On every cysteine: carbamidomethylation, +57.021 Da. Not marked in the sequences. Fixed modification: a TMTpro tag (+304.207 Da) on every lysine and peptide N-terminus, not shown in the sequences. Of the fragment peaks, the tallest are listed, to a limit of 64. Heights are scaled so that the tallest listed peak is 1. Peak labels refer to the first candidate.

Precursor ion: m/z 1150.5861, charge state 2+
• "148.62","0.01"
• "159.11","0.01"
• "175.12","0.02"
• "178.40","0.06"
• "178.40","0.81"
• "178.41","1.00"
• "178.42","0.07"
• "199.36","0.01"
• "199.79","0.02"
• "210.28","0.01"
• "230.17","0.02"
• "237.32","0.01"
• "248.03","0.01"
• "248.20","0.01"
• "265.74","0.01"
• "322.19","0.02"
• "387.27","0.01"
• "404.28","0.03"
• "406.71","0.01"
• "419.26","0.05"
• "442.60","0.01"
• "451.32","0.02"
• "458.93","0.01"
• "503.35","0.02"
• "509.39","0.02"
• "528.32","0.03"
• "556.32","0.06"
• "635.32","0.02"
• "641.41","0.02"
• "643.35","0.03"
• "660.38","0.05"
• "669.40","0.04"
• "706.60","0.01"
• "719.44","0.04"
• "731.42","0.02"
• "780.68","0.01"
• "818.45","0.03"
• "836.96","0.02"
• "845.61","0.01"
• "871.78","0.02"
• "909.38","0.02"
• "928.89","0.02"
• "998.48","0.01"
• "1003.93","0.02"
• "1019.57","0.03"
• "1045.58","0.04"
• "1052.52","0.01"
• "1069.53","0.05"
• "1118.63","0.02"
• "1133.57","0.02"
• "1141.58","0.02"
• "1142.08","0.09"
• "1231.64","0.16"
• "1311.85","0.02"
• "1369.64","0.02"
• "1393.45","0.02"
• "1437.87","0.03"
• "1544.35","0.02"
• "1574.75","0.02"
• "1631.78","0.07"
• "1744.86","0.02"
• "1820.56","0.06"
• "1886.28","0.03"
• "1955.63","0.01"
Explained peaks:
| m/z | ion |
|---|---|
| 1231.64 | y11 |
| 1142.08 | precursor-NH3²⁺ |
| 1631.78 | y15 |
| 556.32 | b2 |
| 419.26 | b1 |
| 660.38 | y5 |
| 1069.53 | b7 |
| 669.40 | b3 |
| 1045.58 | y9 |
| 818.45 | y7 |
| 528.32 | a2 |
| 643.35 | y5-NH3 |
| 641.41 | a3 |
| 175.12 | y1 |
| 1141.58 | precursor-H2O²⁺ |
| 1744.86 | y16 |
| 322.19 | y2 |
| 1369.64 | b10 |
| 1574.75 | y14 |
| 731.42 | y6 |
| 1052.52 | b7-NH3 |
Candidate: NHLGNNDGENLSAPLQFR
Confidence: 99%
Runners-up: none found
Calculated monoisotopic mass: 2299.1630 Da | Precursor mass error: -2.3 ppm | Matched intensity: 25% | Bonds covered: 12 of 17 | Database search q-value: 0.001 | Source protein: Inositol-3-phosphate synthase 1 (ISYNA1, Q9NPH2) | Protein positions: 333-350 | Precursor neutral mass: 2299.158 Da | Specificity: one end was not made by the enzyme

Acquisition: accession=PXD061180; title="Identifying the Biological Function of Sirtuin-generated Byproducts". Biological source: Homo sapiens. Sample conditions: strain: HCT116; material: cell lysate; extract: soluble fraction after 48-58 °C heat gradient; multiplexed treatments: water control, O-acetyl-ADP-ribose, ADP-ribose, nicotinamide, NAD, AMP (1 mM each). Peptides were generated by digestion with trypsin. Fragmentation was carried out by HCD, with Orbitrap Fusion Lumos as the instrument.